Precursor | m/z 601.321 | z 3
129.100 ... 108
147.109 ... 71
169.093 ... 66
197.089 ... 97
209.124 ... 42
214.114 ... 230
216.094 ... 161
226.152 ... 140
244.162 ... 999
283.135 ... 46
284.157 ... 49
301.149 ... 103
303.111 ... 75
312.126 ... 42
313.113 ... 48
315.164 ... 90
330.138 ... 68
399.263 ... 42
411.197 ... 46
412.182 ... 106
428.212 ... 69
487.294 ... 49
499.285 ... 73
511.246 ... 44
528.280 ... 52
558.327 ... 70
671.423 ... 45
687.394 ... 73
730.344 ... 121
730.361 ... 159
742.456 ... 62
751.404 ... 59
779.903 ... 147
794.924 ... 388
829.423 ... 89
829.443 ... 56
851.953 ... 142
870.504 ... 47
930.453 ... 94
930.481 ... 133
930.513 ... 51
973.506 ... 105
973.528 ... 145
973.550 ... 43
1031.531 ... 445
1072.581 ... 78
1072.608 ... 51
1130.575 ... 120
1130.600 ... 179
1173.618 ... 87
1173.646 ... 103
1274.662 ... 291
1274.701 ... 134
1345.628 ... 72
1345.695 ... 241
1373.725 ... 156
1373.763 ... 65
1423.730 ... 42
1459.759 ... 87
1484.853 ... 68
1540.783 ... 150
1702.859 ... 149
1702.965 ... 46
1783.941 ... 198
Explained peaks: {"147.109": "y1 +K", "244.162": "y2 +P", "487.294": "y4 +KD", "558.327": "y5 +A", "671.423": "y6 +L", "742.456": "y7 +A", "870.504": "y8 +Q", "973.506": "y9 +C", "1072.581": "y10 +V", "1173.618": "y11 +T", "1274.662": "y12 +T", "1373.763": "y13 +V", "687.394": "y13^2", "751.404": "y14^2 +Q", "794.924": "y15^2 +S", "1702.859": "y16 +N", "851.953": "y16^2", "214.114": "b2 +VN", "301.149": "b3 +S", "528.280": "b5 +QV", "730.361": "b7 +TT", "829.443": "b8 +V", "779.903": "b15^2", "129.100": "y1-H2O", "226.152": "y2-H2O", "197.089": "b2-NH3", "283.135": "b3-H2O", "411.197": "b4-H2O", "412.182": "b4-NH3", "511.246": "b5-NH3", "1540.783": "b15-H2O", "216.094": "int. SQ", "303.111": "int. CQA", "312.126": "int. NSQ-H2O", "315.164": "int. SQV", "330.138": "int. NSQ"}
ID: VNSQVTTVCQALAKDPK
How sure: 99%
Molecular formula: C76H132N22O26S | Explained intensity: 61% | Bonds covered: 15 of 16 | Protein match: Palmitoyl-protein thioesterase 1 (PPT1, P50897) | Protein positions: 88-104 | Species: Homo sapiens | Neutral mass: 1800.941 Da | Stretches of unproven order: K14-D15

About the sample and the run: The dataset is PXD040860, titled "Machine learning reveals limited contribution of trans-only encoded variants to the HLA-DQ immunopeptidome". Material from Homo sapiens was analysed. Sample details: run type: fraction series; strain: IHW09060; material: HLA-homozygous B lymphoblastoid cells; medium: RPMI with 15% fetal bovine serum and sodium pyruvate; extract: HLA-DQ-bound peptides (SPVL3 antibody affinity eluate); fraction: RP-HPLC fraction 21. Measurement was carried out with no protease digestion. MS instrument: TripleTOF 5600.